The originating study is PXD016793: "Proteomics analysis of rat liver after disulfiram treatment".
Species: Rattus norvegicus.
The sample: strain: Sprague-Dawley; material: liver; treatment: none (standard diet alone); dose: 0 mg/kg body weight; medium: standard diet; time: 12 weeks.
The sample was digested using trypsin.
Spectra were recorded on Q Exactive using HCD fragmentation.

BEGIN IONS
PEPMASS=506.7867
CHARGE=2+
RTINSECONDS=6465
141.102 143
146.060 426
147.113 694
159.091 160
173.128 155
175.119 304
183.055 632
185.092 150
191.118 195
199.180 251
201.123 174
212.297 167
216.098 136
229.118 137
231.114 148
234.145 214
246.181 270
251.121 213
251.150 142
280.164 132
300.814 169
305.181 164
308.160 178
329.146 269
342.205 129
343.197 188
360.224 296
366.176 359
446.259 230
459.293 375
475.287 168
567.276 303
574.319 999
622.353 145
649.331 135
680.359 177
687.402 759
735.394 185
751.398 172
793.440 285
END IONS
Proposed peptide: [Gln->pyro-Glu]-QTILDVNVK (99%)
Theoretical neutral mass: 1011.5601 Da | Error: -1.2 ppm | Explained intensity: 40% | Cleavages seen: 6 of 8 | Source protein: NADPH-dependent 3-keto-steroid reductase Hsd3b5 (Hsd3b5, P27364) | Species: Rattus norvegicus | Observed mass: 1011.559 Da | Residues whose order the peaks leave open: Q1-I3
Peak assignments: 147.113: y1+ +K | 246.181: y2+ +V | 360.224: y3+ +N | 459.293: y4+ +V | 574.319: y5+ +D | 687.402: y6+ +L | 343.197: y3-NH3+ | 308.160: b3-H2O+ | 185.092: a2+ | 329.146: internal-DVN